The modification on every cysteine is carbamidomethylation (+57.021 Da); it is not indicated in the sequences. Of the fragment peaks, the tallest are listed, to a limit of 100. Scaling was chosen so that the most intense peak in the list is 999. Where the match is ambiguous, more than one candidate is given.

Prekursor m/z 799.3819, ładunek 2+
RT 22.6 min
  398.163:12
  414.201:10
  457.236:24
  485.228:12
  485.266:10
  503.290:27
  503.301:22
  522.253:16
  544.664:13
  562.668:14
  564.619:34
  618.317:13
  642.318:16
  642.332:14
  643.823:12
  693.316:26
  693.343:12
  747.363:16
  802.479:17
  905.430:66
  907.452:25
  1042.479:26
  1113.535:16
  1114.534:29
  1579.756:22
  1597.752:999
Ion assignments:
y4: 503.290
y5: 618.317
y6: 747.363
y8: 905.430
y9: 1042.479
y10: 1113.535
y12 2+: 642.318
b6: 485.228
b8: 693.343
a6: 457.236
precursor: 1597.752
Proposed peptide: AGADGIAHSAEDLSQR
Probability: 0.90
Modifications: none
Intensity explained: 82%
Backbone bonds with an ion: 7 of 15
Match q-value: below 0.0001
Order not fixed by the main ion series: A1-D4, G5-I6, S9-A10, L13-R16

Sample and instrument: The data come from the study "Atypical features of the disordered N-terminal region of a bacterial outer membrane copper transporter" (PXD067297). Origin (species): Caulobacter vibrioides NA1000. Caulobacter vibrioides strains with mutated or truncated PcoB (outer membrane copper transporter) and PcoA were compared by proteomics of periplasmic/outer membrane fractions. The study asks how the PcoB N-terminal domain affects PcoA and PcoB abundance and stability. Sample conditions: strain: NA1000; medium: PYE. enzyme=trypsin. The experiment used timsTOF Pro as its mass spectrometer.